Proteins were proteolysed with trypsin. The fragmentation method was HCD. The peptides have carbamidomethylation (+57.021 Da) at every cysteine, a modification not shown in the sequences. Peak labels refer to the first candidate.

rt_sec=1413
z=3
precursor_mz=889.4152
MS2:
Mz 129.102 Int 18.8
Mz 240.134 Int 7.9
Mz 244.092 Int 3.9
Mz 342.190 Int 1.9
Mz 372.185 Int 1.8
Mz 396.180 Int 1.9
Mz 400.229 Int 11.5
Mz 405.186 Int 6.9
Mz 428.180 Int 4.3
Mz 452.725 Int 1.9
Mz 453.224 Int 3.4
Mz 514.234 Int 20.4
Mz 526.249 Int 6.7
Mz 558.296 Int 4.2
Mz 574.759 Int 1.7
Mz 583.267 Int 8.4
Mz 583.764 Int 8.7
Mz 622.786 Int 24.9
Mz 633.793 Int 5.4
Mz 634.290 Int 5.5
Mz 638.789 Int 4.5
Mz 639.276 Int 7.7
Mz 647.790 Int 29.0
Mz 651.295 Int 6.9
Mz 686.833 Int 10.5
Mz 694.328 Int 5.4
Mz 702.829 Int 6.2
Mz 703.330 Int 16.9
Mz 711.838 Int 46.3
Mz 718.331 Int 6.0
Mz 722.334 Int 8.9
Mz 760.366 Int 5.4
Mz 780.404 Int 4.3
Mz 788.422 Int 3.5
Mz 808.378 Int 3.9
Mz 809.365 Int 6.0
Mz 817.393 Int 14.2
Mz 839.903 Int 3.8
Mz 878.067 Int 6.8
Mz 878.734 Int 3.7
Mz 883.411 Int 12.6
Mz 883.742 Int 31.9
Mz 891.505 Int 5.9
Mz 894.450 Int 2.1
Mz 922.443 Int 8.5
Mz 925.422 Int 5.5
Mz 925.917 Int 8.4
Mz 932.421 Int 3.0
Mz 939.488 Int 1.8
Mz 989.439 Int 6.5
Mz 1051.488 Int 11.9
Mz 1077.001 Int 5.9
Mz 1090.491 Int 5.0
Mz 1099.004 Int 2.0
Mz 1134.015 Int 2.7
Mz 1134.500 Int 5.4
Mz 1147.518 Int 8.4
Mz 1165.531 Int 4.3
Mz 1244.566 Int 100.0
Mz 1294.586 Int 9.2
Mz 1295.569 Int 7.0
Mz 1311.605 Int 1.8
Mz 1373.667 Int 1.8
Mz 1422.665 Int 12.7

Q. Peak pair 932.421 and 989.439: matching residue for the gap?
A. Taking the difference yields 57.018, in agreement with glycine (G), residue mass 57.021.

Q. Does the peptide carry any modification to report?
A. No, nothing to report.

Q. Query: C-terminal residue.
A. R (arginine).

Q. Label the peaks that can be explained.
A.
y4 400.229
y6 +SA 558.296
y7 +C 718.331
y8 +V 817.393
y9 +D 932.421
y10 +G 989.439
y11 +T 1090.491
y12 +G 1147.518
y13 +P 1244.566
y13²⁺ 622.786
y14²⁺ +K 686.833
y16²⁺ +NE 808.378
y21²⁺ 1077.001
y22²⁺ +D 1134.500
b3 +NAR 342.190
b5 +GD 514.234
b6 +H 651.295
b7 +A 722.334
b8 +S 809.365
b8²⁺ 405.186
b9 +L 922.443
b10 +E 1051.488
b10²⁺ 526.249
b11 +N 1165.531
b11²⁺ 583.267
b12 +E 1294.586
b12²⁺ 647.790
b13 +K 1422.665
b13²⁺ 711.838
b14²⁺ +P 760.366
b18²⁺ 925.422
b22²⁺ 1134.015
b8-H2O²⁺ 396.180
b9-H2O²⁺ 452.725
b11-NH3²⁺ 574.759
b12-H2O²⁺ 638.789
b12-NH3²⁺ 639.276
b13-H2O²⁺ 702.829
b13-NH3²⁺ 703.330
a9 894.450
p-H2O³⁺ 883.411
p-NH3³⁺ 883.742
internal APA 240.134
internal EN 244.092
internal NEK 372.185
internal PGTGD 428.180
b11²⁺ 13C 583.764
b18²⁺ 13C 925.917

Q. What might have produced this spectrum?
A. NARGDHASLENEKPGTGDVCSAPAGR [confident, 99%]

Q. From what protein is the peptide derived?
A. Raftlin (RFTN1, Q14699), residues 192 to 217.

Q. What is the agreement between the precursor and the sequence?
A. The calculated m/z comes out at 889.4160, for an error of -0.9 ppm.